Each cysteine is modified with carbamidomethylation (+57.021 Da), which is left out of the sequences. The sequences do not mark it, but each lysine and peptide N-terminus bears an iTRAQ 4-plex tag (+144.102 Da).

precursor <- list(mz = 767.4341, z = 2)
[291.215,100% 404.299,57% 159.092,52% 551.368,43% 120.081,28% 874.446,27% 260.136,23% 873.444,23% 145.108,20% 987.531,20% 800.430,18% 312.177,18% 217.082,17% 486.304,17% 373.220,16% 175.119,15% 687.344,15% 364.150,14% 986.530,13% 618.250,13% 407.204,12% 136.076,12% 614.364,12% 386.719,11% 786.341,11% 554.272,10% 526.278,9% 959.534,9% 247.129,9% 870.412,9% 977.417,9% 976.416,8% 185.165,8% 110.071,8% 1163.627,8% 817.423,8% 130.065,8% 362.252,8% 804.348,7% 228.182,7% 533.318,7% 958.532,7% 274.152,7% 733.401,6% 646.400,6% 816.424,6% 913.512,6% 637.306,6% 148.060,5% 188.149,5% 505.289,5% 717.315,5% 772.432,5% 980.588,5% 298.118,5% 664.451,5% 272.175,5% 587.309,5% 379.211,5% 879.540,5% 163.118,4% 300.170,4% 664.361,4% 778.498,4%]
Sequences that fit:
* DFFTTNLFLK | 99%
Modifications: only the fixed ones
Elemental formula: C69[13C]6H112N14[15N]2O18
Calculated mass: 1532.8483 Da
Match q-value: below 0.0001
Source protein: Uroplakin-1b (Upk1b, Q9Z2C6)
Residues: 114-123
Measured neutral mass: 1532.854 Da
Residues whose order the peaks leave open: none
Fragment annotation: imm. F = 120.08 | intact tag = 145.11 | b(1) = 260.14 | y(1) = 291.22 | a(2) = 379.21 | y(2) = 404.30 | b(2) = 407.20 | a(3) = 526.28 | y(3) = 551.37 | b(3) = 554.27 | b(4)-H2O = 637.31 | y(4) = 664.45 | y(5) = 778.50 | b(6) = 870.41 | y(6) = 879.54 | y(7) = 980.59

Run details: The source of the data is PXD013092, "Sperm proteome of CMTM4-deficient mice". Sample source (organism): Mus musculus. Sample conditions: material: sperm; itraq mix: Cmtm4 knockout and wild type. The digestion used trypsin. The experiment used Q Exactive as its mass spectrometer.